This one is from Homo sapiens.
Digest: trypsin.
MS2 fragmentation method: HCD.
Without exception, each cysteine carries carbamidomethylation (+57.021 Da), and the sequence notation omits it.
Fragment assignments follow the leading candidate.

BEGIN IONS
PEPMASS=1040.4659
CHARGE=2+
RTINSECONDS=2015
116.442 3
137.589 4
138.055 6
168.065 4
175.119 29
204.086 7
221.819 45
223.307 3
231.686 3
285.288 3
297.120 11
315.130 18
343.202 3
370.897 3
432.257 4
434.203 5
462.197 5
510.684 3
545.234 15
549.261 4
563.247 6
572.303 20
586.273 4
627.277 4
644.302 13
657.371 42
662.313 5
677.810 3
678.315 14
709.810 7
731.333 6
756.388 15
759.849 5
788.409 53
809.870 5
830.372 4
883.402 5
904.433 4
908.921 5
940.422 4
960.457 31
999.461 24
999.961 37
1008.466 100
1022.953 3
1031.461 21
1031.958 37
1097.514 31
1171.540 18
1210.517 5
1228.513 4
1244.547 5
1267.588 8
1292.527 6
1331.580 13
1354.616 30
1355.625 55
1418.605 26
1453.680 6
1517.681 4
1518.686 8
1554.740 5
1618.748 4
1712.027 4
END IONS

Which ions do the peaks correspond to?
y(1) (175.12); y(3) (432.26); y(5) (657.37); y(6) (788.41); y(8) (960.46); y(9) (1097.51); y(9)++ (549.26); y(10) (1244.55); y(11) (1331.58); y(12) (1418.61); y(12)++ (709.81); y(13) (1517.68); y(14) (1618.75); y(14)++ (809.87); y(15)++ (883.40); y(16)++ (940.42); b(3) (315.13); b(4) (462.20); b(5) (563.25); b(6) (662.31); b(12) (1292.53); y(11)-CH4SO (1267.59); y(12)-CH4SO (1354.62); y(12)-CH4SO++ (677.81); y(13)-CH4SO (1453.68); y(14)-CH4SO (1554.74); b(3)-H2O (297.12); b(5)-H2O (545.23); b(6)-H2O (644.30); b(7)-H2O (731.33); a(4) (434.20); precursor-CH4SO++ (1008.47); precursor-H2O++ (1031.46); precursor-NH3++ (1031.96)

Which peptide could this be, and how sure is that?
EANFTVSSM[Oxidation]HGDMPQKER, 0.99

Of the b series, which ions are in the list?
b3, b4, b5, b6 and b12.

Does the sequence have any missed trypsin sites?
1 left uncut: after K16.

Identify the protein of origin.
Eukaryotic initiation factor 4A-III (EIF4A3, P38919), residues 299 to 316.

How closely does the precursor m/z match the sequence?
Expected m/z 1040.4648; deviation +1.1 ppm.